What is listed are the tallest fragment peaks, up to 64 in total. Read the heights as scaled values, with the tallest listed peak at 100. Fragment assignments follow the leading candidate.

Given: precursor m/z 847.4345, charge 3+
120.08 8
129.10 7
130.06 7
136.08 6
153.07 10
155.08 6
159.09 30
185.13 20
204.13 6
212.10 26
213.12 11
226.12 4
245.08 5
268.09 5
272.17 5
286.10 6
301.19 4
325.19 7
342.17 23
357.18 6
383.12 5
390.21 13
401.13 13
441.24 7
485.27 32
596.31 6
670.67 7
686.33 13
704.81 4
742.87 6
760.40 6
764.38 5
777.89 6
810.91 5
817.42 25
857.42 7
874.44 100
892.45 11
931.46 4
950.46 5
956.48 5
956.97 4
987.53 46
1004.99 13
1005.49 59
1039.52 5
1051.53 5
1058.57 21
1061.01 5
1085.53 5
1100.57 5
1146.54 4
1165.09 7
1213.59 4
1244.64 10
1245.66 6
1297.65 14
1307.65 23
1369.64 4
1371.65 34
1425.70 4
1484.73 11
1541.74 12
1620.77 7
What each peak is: imm(F) 120.08, y1-18 129.10, imm(W) 159.09, y3 301.19, b3 357.18, y5 485.27, y6-17 596.31, y7 760.40, y8 817.42, y9-17 857.42, y9 874.44, y10 987.53, y11 1058.57, y12 1244.64
First choice: (cam)-AVEVQNKPMIEWALGGFQPSGPK (confidence 0.30) or AVE(cam)VQNKPMIEWALGGFQPSGPK (confidence 0.05) or another sequence or form (confidence 0.65)
The site of the modification is ambiguous.
Neutral mass: 2539.282 Da

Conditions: Species: Homo sapiens. Cross-linking mass spectrometry of recombinant DNMT3A1 (residues 1-427) bound to H3Kc36me2-modified nucleosomes, to map the interfaces between the methyltransferase and the nucleosome. All runs come from one cross-linked complex and are repeat injections or replicates, with no condition groups. Sample details: material: recombinant DNMT3A1 (1-427) in complex with H3Kc36me2 nucleosomes; treatment: EDC/sulfo-NHS cross-linking; extract: gel bands above DNMT3A1 1-427, tryptic digest. Enzyme used for proteolysis: trypsin. Instrument of acquisition: Orbitrap Fusion Lumos.